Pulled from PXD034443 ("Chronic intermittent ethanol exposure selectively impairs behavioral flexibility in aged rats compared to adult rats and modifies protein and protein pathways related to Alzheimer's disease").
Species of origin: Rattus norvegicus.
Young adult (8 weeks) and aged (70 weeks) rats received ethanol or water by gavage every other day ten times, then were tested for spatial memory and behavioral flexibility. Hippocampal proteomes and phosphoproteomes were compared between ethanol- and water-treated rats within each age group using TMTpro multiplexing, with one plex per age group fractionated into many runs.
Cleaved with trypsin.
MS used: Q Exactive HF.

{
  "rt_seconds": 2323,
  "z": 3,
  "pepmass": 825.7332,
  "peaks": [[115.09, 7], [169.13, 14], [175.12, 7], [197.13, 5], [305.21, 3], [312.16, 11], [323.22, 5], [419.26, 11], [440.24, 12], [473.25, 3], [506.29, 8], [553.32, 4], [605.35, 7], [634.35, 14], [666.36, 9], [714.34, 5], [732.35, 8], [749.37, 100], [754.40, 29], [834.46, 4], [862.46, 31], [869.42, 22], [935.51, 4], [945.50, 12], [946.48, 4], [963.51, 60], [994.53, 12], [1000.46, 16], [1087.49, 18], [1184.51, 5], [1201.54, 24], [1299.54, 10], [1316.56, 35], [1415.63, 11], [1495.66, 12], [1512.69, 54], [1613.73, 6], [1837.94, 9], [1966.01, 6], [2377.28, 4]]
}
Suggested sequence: [TMTpro]-NSQDITPVDNSMDSNIHQR
Assignment confidence: 0.99
Formula: C94[13C]7H164N30[15N]2O38S | Mass error: -0.1 ppm | Protein match: Neogenin (Neo1, P97603) | Species: Rattus norvegicus
Fragment annotation: 169.13 int PV-CO, 175.12 y(1), 197.13 int PV, 305.21 tag ion, 312.16 int PVD, 419.26 b(1), 440.24 y(3), 506.29 b(2), 553.32 y(4), 634.35 b(3), 732.35 b(4)-NH3, 749.37 b(4), 754.40 y(6), 834.46 a(5), 862.46 b(5), 869.42 y(7), 935.51 a(6), 945.50 b(6)-H2O, 946.48 b(6)-NH3, 963.51 b(6), 1000.46 y(8), 1087.49 y(9), 1184.51 y(10)-NH3, 1201.54 y(10), 1299.54 y(11)-NH3, 1316.56 y(11), 1415.63 y(12), 1495.66 y(13)-NH3, 1512.69 y(13), 1613.73 y(14)